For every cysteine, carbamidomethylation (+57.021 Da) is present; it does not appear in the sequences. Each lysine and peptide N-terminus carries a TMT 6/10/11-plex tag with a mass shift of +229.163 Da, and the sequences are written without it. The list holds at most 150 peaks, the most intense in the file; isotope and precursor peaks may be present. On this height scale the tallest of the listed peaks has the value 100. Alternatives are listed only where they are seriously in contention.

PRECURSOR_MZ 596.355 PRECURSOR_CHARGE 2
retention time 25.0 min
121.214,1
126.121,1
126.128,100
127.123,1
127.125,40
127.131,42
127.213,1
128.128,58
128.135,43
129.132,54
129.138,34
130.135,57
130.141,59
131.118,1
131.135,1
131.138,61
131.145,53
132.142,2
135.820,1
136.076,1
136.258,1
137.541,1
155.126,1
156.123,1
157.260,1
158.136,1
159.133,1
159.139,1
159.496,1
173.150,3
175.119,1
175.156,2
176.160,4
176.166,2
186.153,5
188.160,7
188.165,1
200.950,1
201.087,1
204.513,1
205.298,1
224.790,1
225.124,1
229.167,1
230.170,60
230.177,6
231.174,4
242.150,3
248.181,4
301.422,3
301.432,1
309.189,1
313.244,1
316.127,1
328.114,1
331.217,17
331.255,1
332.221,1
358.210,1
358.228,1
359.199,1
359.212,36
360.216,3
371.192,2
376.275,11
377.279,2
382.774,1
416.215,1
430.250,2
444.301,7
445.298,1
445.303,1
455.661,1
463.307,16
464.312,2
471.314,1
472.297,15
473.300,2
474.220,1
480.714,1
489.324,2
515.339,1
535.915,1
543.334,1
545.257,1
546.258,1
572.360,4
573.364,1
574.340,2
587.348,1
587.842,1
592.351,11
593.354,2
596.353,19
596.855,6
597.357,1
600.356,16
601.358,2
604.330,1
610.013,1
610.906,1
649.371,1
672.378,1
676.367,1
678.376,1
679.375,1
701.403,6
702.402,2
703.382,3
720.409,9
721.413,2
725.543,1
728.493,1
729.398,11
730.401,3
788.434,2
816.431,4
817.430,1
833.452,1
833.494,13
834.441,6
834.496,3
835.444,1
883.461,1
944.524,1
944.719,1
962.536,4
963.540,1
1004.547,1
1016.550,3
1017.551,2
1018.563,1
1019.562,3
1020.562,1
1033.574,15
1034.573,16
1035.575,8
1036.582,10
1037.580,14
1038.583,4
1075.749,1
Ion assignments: 376.275 (y1+ +K) | 463.307 (y2+ +S) | 649.371 (y4+ +EG) | 833.494 (y6+ +AI) | 359.212 (b1+ +E) | 430.250 (b2+ +A) | 543.334 (b3+ +I) | 672.378 (b4+ +E) | 729.398 (b5+ +G) | 816.431 (b6+ +S) | 445.298 (y2-H2O+) | 331.217 (a1+) | 515.339 (a3+) | 701.403 (a5+) | 788.434 (a6+) | 587.348 (precursor-H2O++) | 587.842 (precursor-NH3++) | 596.353 (precursor++) | 371.192 (int AIEG) | 230.170 (whole tag) | 126.121 (reporter) | 126.128 (reporter) | 127.123 (reporter) | 127.125 (reporter) | 127.131 (reporter) | 128.128 (reporter) | 128.135 (reporter) | 129.132 (reporter) | 129.138 (reporter) | 130.135 (reporter) | 130.141 (reporter) | 131.135 (reporter) | 131.138 (reporter) | 131.145 (reporter) | 132.142 (reporter isotope) | 231.174 (whole tag isotope) | 332.221 (a1+ isotope) | 360.216 (b1+ isotope) | 377.279 (y1+ isotope) | 464.312 (y2+ isotope) | 596.855 (precursor++ isotope) | 597.357 (precursor++ 2nd isotope) | 702.402 (a5+ isotope) | 730.401 (b5+ isotope) | 817.430 (b6+ isotope) | 834.496 (y6+ isotope)
Likeliest peptide: EAIEGSK, probability 0.98
Modifications: only the fixed ones
Molecular formula: C46[13C]8H92N10[15N]2O17
Calculated mass: 1190.6912 Da
Matched intensity: 78%
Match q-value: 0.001
Order not shown by the fragments: none

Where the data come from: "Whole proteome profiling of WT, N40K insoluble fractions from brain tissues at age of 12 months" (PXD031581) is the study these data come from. The sample is from Mus musculus. Protein cleavage by trypsin. For these measurements the instrument was Q Exactive HF and fragmentation was done by HCD.